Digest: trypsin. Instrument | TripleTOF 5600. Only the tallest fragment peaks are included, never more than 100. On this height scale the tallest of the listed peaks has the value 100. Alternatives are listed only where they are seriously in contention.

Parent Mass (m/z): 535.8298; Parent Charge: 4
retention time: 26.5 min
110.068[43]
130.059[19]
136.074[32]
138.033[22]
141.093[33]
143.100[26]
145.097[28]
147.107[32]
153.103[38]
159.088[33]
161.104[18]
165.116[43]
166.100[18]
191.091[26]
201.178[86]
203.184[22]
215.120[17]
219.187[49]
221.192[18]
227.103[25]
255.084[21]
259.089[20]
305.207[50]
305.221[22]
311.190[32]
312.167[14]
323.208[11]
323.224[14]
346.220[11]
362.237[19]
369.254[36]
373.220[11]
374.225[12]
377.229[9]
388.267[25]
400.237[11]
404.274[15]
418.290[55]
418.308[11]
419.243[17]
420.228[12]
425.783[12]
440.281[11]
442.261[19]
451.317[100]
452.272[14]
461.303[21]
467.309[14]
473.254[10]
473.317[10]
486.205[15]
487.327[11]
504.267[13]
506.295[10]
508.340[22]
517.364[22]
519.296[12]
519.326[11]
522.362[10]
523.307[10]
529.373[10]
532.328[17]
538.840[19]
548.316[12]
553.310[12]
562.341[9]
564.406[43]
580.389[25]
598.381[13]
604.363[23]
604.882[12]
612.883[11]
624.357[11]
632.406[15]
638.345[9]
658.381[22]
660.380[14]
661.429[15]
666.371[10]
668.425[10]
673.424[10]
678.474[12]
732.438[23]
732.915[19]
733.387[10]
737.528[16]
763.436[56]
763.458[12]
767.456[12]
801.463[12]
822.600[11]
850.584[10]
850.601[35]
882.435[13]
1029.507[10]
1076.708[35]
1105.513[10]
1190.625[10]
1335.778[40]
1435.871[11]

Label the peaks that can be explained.
b1^2 at 369.254, y1 at 451.317, y5^2 at 467.309, b4^2 at 538.840, y2 at 564.406, b5^2 at 604.363, b7^2 at 732.438, a2 at 822.600, b2 at 850.601, b4 at 1076.708, b6 at 1335.778

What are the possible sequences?
[+304.2054]-K[+304.2054]LPEMQQLLK[+304.2054]
Reliability: 90%